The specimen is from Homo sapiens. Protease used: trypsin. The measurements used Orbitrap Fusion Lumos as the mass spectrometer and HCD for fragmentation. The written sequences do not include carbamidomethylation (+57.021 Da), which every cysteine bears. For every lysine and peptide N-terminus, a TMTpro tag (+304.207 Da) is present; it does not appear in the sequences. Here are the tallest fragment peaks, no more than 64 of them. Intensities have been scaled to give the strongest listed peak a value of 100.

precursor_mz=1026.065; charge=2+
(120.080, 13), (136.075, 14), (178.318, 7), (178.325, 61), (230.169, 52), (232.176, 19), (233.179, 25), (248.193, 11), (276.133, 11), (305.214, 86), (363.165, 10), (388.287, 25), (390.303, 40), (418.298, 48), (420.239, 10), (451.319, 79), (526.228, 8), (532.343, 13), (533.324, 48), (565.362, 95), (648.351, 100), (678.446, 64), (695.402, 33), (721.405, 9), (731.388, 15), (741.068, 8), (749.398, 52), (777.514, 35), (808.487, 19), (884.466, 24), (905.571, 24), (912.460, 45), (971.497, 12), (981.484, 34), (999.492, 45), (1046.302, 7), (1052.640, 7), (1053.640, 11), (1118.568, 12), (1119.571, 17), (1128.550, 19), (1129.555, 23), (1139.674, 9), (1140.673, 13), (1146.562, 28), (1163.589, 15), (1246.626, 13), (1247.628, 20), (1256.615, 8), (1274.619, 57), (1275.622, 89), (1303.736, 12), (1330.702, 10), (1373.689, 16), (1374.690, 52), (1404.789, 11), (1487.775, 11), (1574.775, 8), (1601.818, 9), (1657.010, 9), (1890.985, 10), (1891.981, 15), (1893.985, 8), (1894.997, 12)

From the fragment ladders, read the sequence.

At charge 2+, a precursor m/z of 1026.065 gives a neutral mass of 2050.115 Da.

y series | from C-terminus | start H2O + H+ (19.018):
y1 451.319: +432.301 = K(+304.21)
y2 565.362: +114.043 = N
y3 678.446: +113.084 = L/I
y4 777.514: +99.068 = V
y5 905.571: +128.057 = Q
y6 1052.640: +147.069 = F
y7 1139.674: +87.034 = S
Step from the final y ion to the whole peptide (MH+): 911.45 = a gap (residues unknown)

Here is the b series, read from the N-terminus and starting from a proton (1.007):
b1 418.298: +417.291 = L/I with the terminal +304.21
b2 533.324: +115.026 = D
b3 648.351: +115.027 = D
b4 749.398: +101.047 = T
b5 912.460: +163.062 = Y
b6 999.492: +87.032 = S
b7 1146.562: +147.070 = F
b8 1274.619: +128.057 = Q
b9 1373.689: +99.070 = V
Difference between MH+ less water and the last b ion: 659.42 = a gap (residues unknown)

Sequence matched: LDDTYSFQVINK (theoretical mass 2050.123 Da). Note that the steps do not separate L from I.

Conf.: confident
Fragment matches:
ion	m/z
immonium F	120.080
immonium Y	136.075
internal FQ	276.133
tag ion	305.214
internal SFQ	363.165
a1	390.303
b1	418.298
y1	451.319
internal YSFQ	526.228
b2	533.324
y2	565.362
b3	648.351
y3	678.446
a4	721.405
b4-H2O	731.388
b4	749.398
y4	777.514
a5	884.466
y5	905.571
b5	912.460
a6	971.497
b6-H2O	981.484
b6	999.492
y6	1052.640
a7	1118.568
b7-H2O	1128.550
b7-H2O 13C	1129.555
y7	1139.674
y7 13C	1140.673
b7	1146.562
a8	1246.626
a8 13C	1247.628
b8-H2O	1256.615
b8	1274.619
b8 13C	1275.622
b9	1373.689